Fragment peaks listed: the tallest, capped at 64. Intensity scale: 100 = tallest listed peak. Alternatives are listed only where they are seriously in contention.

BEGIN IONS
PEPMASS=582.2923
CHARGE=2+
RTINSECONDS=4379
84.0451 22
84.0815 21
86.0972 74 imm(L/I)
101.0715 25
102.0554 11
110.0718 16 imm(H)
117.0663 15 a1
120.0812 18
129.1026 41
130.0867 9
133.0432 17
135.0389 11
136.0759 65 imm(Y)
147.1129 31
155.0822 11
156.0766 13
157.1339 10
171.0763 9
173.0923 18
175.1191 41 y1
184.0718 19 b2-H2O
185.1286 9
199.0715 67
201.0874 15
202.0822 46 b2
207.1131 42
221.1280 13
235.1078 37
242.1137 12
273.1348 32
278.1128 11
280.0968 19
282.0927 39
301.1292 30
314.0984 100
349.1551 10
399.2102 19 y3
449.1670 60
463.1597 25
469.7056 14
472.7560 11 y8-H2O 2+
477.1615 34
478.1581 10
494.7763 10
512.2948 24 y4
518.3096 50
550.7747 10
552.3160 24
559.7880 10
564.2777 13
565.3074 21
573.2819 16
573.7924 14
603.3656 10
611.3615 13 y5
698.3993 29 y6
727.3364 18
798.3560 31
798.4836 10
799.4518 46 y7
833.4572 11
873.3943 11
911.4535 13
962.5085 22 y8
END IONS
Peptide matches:
  [Carbamidomethyl]-SGYTSVISHR	possible
Precursor neutral mass: 1162.570 Da

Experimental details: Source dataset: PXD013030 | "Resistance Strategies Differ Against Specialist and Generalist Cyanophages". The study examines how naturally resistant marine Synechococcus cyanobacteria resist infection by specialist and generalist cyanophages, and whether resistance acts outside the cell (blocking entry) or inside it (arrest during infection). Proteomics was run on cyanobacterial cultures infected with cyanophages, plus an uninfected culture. Conditions of this sample: organism: Synechococcus; treatment: cyanophage infection. Digestion of the proteins employed trypsin. Peptides were fragmented with HCD and the spectra were recorded on Q Exactive.